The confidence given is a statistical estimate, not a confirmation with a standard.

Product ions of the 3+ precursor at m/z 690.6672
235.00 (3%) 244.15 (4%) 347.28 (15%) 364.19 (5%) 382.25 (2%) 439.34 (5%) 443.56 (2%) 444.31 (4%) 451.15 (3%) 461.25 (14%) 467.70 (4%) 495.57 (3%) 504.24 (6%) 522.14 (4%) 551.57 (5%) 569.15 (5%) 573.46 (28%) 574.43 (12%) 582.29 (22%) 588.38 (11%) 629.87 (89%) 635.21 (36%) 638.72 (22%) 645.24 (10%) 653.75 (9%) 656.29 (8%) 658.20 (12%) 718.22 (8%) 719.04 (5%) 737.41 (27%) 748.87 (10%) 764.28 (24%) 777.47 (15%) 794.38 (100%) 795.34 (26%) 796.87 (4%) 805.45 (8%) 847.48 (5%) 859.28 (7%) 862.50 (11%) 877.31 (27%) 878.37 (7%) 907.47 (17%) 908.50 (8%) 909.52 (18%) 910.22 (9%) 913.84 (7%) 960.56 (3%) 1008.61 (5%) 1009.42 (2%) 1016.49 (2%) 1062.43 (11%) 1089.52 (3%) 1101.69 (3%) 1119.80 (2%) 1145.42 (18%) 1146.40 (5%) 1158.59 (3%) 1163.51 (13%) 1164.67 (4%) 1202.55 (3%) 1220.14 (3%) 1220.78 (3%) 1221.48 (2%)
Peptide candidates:
1. SM(ox)ESAIEIGQTLGYINCPK, probability 99%
Calculated mass: 2068.9809 Da
Mass error: -0.6 ppm
Bonds covered: 16 of 18
Protein match: Ribonuclease J1 (rnjA, Q45493)
Neutral mass: 2068.980 Da
What each peak is: 235.00: b2+; 244.15: y2+; 347.28: y3+; 364.19: b3+; 451.15: b4+; 461.25: y4+; 467.70: b9++; 522.14: b5+; 573.46: b11-H2O++; 582.29: b11++; 588.38: y11-H2O++; 629.87: b12-H2O++; 635.21: b6+; 638.72: b12++; 653.75: y12++; 718.22: y13++; 737.41: y6+; 748.87: b14++; 764.28: b7+; 794.38: y7+; 795.34: y7+ 13C; 805.45: b15++; 862.50: b16++; 877.31: b8+; 878.37: b8+ 13C; 907.47: y8+; 908.50: y8+ 13C; 909.52: y17-H2O++; 913.84: b17++; 1008.61: y9+; 1009.42: y9+ 13C; 1062.43: b10+; 1145.42: b11-H2O+; 1146.40: b11-H2O+ 13C; 1163.51: b11+; 1164.67: b11+ 13C

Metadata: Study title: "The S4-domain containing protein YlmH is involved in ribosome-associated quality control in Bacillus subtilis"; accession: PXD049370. This one is from Bacillus subtilis subsp. subtilis str. 168. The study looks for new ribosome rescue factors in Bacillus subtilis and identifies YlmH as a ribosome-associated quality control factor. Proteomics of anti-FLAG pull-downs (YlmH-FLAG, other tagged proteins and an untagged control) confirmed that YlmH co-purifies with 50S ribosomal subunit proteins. Sample details: strain: 168; material: cells; medium: LB; extract: anti-FLAG affinity pull-down, in-gel tryptic digest. Digestion of the proteins employed trypsin. Instrument of acquisition: Q Exactive Plus. Fragment masses are of low resolution, good to about 0.5 m/z.